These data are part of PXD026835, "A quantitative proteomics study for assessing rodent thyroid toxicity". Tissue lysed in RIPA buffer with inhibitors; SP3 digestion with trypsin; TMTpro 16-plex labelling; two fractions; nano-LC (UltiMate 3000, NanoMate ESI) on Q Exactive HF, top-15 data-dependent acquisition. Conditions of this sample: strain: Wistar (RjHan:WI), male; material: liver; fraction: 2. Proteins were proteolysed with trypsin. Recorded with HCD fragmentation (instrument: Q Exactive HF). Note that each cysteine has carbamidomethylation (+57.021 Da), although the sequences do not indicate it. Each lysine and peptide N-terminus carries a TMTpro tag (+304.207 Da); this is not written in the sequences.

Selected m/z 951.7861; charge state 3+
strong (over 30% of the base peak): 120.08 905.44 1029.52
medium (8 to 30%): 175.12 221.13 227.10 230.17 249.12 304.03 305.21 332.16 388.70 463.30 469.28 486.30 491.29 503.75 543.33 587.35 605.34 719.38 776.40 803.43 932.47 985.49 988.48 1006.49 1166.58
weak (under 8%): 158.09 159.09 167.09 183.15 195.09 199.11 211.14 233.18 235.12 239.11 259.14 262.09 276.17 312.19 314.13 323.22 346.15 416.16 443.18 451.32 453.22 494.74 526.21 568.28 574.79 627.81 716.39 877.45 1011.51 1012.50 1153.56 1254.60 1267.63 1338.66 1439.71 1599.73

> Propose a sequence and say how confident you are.
#1 WNNGETFTCTATHPESETPLTR 99%

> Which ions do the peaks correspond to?
175.12: y1, 276.17: y2, 486.30: y4, 587.35: y5, 716.39: y6, 803.43: y7, 932.47: y8, 1029.52: y9, 1166.58: y10, 1267.63: y11, 1338.66: y12, 1439.71: y13, 1599.73: y14, 491.29: b1, 605.34: b2, 719.38: b3, 776.40: b4, 905.44: b5, 1006.49: b6, 1153.56: b7, 1254.60: b8, 158.09: y1-NH3, 259.14: y2-NH3, 469.28: y4-NH3, 1011.51: y9-H2O, 1012.50: y9-NH3, 574.79: y10-H2O++, 988.48: b6-H2O, 463.30: a1, 877.45: a5, 183.15: internal PL-CO, 199.11: internal TP, 211.14: internal PL, 221.13: internal TF-CO, 227.10: internal PE, 235.12: internal HP, 239.11: internal TH, 249.12: internal TF, 262.09: internal TC, 312.19: internal TPL, 314.13: internal PES, 443.18: internal PESE, 120.08: immonium F, 159.09: immonium W, 305.21: whole tag

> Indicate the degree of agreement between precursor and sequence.
Calculated m/z 951.7859 implies an error of +0.2 ppm.

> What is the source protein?
BWK3 (Q5VLR6), residues 324 to 345.

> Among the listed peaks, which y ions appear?
y1, y2, y4, y5, y6, y7, y8, y9, y10, y11, y12, y13 and y14.